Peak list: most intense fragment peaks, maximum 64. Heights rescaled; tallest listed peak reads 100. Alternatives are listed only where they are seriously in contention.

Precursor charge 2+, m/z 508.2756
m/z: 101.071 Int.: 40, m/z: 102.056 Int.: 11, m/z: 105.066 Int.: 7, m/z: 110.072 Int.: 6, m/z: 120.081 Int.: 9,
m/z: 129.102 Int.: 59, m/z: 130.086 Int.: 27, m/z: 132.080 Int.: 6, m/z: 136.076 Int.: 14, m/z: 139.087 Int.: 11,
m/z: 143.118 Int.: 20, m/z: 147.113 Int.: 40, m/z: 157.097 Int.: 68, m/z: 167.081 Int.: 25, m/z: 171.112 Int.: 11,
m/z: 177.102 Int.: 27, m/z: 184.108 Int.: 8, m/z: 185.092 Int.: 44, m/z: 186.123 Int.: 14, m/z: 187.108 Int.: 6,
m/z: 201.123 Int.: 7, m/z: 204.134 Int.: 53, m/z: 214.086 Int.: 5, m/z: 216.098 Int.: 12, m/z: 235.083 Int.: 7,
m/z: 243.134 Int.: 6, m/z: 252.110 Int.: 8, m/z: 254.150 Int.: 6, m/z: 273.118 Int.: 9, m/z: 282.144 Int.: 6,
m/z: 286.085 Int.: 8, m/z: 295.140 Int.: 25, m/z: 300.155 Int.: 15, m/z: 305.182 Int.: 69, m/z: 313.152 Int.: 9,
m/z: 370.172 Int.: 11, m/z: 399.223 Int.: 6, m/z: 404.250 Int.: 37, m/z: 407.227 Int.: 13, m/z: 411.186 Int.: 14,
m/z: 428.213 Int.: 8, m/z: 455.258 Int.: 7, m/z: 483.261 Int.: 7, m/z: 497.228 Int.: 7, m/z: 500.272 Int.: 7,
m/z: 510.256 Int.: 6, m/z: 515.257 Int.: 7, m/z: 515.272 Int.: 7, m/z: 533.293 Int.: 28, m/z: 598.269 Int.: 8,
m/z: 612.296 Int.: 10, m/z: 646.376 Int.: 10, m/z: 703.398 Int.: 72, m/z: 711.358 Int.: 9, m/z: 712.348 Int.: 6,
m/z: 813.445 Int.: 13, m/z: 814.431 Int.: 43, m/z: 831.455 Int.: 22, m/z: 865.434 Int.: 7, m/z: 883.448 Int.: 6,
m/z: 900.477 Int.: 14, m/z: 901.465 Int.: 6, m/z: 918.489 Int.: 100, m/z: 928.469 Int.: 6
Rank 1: PSQGLEVTGK
P(correct): 99%
Mods: none; Theoretical neutral mass: 1014.5346 Da; Share of listed intensity explained: 82%; Backbone bonds with an ion: 9 of 9; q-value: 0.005; Termini: one end was not made by the enzyme
What each peak is: 101.07 (immonium Q); 102.06 (immonium E); 129.10 (y1-H2O); 130.09 (y1-NH3); 143.12 (int GL-CO); 147.11 (y1); 157.10 (a2); 167.08 (b2-H2O); 171.11 (int GL); 185.09 (b2); 186.12 (y2-H2O); 187.11 (y2-NH3); 201.12 (int VT); 204.13 (y2); 216.10 (int SQ); 243.13 (int LE); 273.12 (int SQG); 282.14 (int GLE-H2O); 295.14 (b3-H2O); 300.16 (int GLE); 305.18 (y3); 313.15 (b3); 370.17 (b4); 399.22 (int GLEV); 404.25 (y4); 407.23 (y8-H2O 2+); 428.21 (int QGLE); 455.26 (a5); 483.26 (b5); 533.29 (y5); 612.30 (b6); 646.38 (y6); 703.40 (y7); 813.45 (y8-H2O); 814.43 (y8-NH3); 831.46 (y8); 900.48 (y9-H2O); 901.47 (y9-NH3); 918.49 (y9)

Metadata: The protease used was trypsin. Instrument | Q Exactive HF.